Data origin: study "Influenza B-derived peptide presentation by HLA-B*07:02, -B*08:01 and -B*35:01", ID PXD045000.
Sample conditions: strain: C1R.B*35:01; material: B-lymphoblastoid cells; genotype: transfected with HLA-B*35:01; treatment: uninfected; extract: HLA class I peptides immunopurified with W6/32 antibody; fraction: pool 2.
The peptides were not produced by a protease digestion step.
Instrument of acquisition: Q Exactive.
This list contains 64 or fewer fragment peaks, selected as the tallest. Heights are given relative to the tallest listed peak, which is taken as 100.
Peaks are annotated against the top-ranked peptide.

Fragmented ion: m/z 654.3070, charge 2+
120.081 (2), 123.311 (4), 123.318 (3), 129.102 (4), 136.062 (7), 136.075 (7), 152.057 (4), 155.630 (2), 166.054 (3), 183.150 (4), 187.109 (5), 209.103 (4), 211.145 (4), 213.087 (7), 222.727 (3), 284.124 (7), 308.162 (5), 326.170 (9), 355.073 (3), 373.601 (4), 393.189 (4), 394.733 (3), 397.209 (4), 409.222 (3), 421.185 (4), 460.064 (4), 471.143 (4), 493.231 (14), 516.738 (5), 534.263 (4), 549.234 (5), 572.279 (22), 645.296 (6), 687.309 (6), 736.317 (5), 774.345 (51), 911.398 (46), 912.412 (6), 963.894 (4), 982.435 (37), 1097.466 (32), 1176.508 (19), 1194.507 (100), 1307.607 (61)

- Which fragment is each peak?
  y3 +ARY at 409.222; y4 +Y at 572.279; y5 +D at 687.309; y6 +S at 774.345; y7 +H at 911.398; y8 +A at 982.435; y9 +D at 1097.466; y9^2 at 549.234; y10 +P at 1194.507; b2 +LP at 211.145; b3 +D at 326.170; b4 +A at 397.209; b5 +H at 534.263; b7 +SD at 736.317; y10-H2O at 1176.508; b3-H2O at 308.162; a2 at 183.150; parent-H2O^2 at 645.296; parent at 1307.607; internal-AH at 209.103; internal-PD at 213.087; internal-PDA at 284.124; internal-PDAH at 421.185; Imm-Y at 136.075

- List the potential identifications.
  LPDAHSDYARY
Match confidence: firm